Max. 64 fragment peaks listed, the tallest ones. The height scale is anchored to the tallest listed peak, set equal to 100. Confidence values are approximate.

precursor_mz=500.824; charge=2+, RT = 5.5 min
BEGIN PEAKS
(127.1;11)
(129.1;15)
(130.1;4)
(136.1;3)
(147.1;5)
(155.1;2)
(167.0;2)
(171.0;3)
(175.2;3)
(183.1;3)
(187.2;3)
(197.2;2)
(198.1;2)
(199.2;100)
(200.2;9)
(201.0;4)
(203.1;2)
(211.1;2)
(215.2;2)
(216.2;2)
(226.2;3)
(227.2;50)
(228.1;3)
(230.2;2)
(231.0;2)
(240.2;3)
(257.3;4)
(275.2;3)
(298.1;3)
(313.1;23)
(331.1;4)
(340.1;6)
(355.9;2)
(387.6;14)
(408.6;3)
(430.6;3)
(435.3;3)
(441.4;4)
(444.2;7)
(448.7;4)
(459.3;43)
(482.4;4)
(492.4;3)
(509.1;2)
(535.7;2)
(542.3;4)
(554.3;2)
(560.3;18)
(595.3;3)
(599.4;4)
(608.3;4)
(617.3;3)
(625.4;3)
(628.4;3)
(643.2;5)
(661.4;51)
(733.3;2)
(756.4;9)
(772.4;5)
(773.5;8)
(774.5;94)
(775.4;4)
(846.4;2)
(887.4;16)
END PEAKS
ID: LLLTTPSKK
Probability: 99%
Chemical formula: C46H85N11O13
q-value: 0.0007
Observed mass: 999.633 Da
Peak annotations: 147.1 is y1; 275.2 is y2; 459.3 is y4; 560.3 is y5; 661.4 is y6; 774.5 is y7; 387.6 is y7++; 887.4 is y8; 227.2 is b2; 340.1 is b3; 129.1 is y1-H2O; 756.4 is y7-H2O; 199.2 is a2; 775.4 is y7 M+1

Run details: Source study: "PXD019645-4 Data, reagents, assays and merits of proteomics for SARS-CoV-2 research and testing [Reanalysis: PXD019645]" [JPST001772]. Digest: trypsin. Instrument for these spectra: Orbitrap Fusion Lumos. Expect fragment mass errors of up to 0.5 m/z.